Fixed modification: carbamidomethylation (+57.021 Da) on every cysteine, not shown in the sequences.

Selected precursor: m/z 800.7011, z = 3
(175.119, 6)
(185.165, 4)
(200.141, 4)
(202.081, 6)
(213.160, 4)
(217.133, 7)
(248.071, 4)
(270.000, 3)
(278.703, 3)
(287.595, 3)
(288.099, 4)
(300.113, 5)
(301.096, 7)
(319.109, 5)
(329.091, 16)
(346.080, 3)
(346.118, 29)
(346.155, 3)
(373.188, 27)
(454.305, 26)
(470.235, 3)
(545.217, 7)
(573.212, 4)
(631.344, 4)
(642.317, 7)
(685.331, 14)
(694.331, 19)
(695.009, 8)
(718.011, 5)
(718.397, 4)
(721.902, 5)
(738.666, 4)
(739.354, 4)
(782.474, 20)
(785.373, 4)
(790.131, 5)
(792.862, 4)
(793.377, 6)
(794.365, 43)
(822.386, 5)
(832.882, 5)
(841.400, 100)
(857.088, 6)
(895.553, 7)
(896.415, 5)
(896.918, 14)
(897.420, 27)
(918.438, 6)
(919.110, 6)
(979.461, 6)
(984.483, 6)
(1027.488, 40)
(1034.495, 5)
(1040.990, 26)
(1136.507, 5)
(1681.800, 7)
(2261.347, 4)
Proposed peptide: QGCPFQPWDGLEEHSQALSGR at M+1, probability 90%
Modified residues: only the fixed ones
Molecular formula: C103H151N31O34S
Matched intensity: 58%
Bond coverage: 8 of 20
Organism: Homo sapiens
Order not shown by the fragments: Q1-C3, P4-Q6, W8-D9, G10-E12, E13-H14, Q16-G20
Ion assignments: 175.119 -> y1, 329.091 -> b3-17, 346.118 -> b3, 373.188 -> internal-PFQ, 573.212 -> b5-17, 631.344 -> y6, 642.317 -> y12(2+), 685.331 -> y18(3+), 718.397 -> y7, 792.862 -> y14(2+), 794.365 -> p-18(3+), 832.882 -> y15-17(2+), 841.400 -> y15(2+), 896.415 -> y16-18(2+), 896.918 -> y16-17(2+), 897.420 -> y16-17(2+) 13C, 984.483 -> y9, 1027.488 -> y18(2+), 1681.800 -> y15

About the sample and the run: The sample analysed here came from Homo sapiens. Conditions of this sample: strain: U2OS; extract: His10-SUMO-2 conjugate purification (denaturing). The proteins underwent trypsin digestion. Fragmentation: HCD.